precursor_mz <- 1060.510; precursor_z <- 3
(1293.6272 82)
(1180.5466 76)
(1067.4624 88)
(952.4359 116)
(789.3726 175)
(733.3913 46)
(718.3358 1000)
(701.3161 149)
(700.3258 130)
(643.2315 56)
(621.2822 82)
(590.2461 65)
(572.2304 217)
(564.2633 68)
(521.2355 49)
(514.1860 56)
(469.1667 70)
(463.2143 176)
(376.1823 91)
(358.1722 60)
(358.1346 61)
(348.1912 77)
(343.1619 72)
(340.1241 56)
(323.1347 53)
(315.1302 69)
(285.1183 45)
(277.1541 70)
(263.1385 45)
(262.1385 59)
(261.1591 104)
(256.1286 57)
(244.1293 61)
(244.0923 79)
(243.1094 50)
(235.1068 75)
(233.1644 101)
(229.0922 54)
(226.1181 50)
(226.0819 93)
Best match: SSQNNEAYLFINDKYVLLDYAPGTSNDK (confidence 0.90)
Modified residues: none
Elemental formula: C141H211N35O49
Bond coverage: 11 of 27
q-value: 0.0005
Explained peaks: 226.0819 (internal-NE-18); 226.1181 (internal-APG); 229.0922 (internal-NN); 233.1644 (internal-LF-28); 235.1068 (internal-AY); 243.1094 (internal-QN); 244.0923 (internal-NE); 244.1293 (y2-18); 256.1286 (internal-PGT); 261.1591 (internal-LF); 262.1385 (y2); 263.1385 (internal-YV); 277.1541 (internal-YL); 285.1183 (b3-18); 315.1302 (internal-NEA); 340.1241 (internal-NNE-18); 343.1619 (internal-IND); 348.1912 (internal-AYL); 358.1346 (internal-NNE); 358.1722 (y3-18); 376.1823 (y3); 463.2143 (y4); 514.1860 (b5-17); 521.2355 (internal-NDKY); 564.2633 (y5); 572.2304 (internal-PGTSND); 621.2822 (y6); 643.2315 (b6-17); 700.3258 (y7-18); 701.3161 (y7-17); 718.3358 (y7); 789.3726 (y8); 952.4359 (y9); 1067.4624 (y10); 1180.5466 (y11); 1293.6272 (y12)

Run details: Cleaved with trypsin. The method of fragmentation was HCD.